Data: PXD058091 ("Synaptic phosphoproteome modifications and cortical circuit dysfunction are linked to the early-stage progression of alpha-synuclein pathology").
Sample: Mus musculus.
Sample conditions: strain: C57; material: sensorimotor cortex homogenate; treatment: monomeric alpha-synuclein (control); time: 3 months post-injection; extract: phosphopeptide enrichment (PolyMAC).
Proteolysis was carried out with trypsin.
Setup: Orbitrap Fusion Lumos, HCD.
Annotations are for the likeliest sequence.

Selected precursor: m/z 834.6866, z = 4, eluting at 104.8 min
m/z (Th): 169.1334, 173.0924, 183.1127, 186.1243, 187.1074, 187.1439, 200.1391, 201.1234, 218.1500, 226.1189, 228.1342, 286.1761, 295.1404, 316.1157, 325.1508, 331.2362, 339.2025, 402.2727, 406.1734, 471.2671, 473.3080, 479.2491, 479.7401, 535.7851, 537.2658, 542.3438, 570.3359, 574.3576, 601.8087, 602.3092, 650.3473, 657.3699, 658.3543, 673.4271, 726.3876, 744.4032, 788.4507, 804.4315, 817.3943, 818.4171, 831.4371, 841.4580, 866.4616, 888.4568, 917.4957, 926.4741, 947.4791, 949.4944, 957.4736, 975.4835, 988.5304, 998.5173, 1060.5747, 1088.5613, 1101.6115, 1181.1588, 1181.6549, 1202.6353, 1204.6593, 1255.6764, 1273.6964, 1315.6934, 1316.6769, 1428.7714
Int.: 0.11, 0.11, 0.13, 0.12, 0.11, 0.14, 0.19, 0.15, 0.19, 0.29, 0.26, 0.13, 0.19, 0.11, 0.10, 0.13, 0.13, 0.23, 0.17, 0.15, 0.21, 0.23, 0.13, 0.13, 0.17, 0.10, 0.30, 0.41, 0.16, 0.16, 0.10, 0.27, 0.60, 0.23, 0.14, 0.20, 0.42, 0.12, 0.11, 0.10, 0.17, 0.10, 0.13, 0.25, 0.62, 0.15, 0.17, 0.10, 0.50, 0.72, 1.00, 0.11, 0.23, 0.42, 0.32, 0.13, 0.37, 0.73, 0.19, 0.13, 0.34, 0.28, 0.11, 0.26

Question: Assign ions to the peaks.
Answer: [(173.0924, "internal-AT"), (187.1074, "internal-VS"), (200.1391, "y2-H2O"), (201.1234, "y2-NH3"), (218.1500, "y2"), (226.1189, "internal-PQ"), (228.1342, "internal-IN"), (286.1761, "internal-LAT"), (316.1157, "internal-AED"), (331.2362, "y3"), (339.2025, "internal-PQL"), (402.2727, "y4"), (471.2671, "b4"), (473.3080, "y5"), (479.2491, "b10-H2O++"), (479.7401, "b10-NH3++"), (535.7851, "b11-H2O++"), (542.3438, "a5"), (570.3359, "b5"), (574.3576, "y6"), (601.8087, "b12++"), (602.3092, "b12++ isotope"), (657.3699, "b6"), (658.3543, "b13++"), (673.4271, "y7"), (726.3876, "b7-H2O"), (744.4032, "b7"), (788.4507, "y8"), (831.4371, "b8"), (888.4568, "b9"), (917.4957, "y9"), (926.4741, "b18-H3PO4++"), (957.4736, "b10-H2O"), (975.4835, "b10"), (988.5304, "y10"), (1060.5747, "a11"), (1088.5613, "b11"), (1101.6115, "y11"), (1255.6764, "y13-H2O"), (1273.6964, "y13"), (1315.6934, "b13"), (1428.7714, "b14")]

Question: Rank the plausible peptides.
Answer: RLSNVSSSGSINLLES(ph)PQLATLAEDVTAALAK
Match probability: 0.98

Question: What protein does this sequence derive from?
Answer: Microtubule-associated protein 2 (Map2, P20357), residues 1794 to 1825.

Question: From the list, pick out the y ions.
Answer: y2, y3, y4, y5, y6, y7, y8, y9, y10, y11 and y13.

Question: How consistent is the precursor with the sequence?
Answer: Error in ppm: +4.5 (calculated m/z 834.6828).

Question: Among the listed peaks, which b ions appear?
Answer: b4, b5, b6, b7, b8, b9, b10, b11, b12, b13 and b14.